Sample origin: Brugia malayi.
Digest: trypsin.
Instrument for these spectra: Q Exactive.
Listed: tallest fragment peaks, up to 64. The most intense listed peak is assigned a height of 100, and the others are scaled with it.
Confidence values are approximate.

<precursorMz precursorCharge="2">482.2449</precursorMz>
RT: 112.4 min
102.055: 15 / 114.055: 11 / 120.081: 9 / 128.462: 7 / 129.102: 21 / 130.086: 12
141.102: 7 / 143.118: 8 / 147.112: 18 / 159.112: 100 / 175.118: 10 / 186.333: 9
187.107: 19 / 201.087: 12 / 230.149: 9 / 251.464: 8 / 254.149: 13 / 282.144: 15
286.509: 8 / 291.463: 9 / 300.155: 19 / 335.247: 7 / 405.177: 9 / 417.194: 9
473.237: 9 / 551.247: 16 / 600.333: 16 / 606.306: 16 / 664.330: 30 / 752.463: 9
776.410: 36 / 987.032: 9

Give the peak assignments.
147.112 -> y1 +K; 551.247 -> y4 +EQM[Oxidation]; 664.330 -> y5 +L; 114.055 -> b1 +[Acetyl]-A; 201.087 -> b2 +S; 300.155 -> b3 +V; 129.102 -> y1-H2O; 130.086 -> y1-NH3; 230.149 -> y2-CH4SO; 405.177 -> y3-NH3; 600.333 -> y5-CH4SO; 282.144 -> b3-H2O; 473.237 -> prec-H2O 2+; 102.055 -> Imm-E

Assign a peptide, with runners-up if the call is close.
[Acetyl]-ASVLEQM[Oxidation]K
Conf.: 99%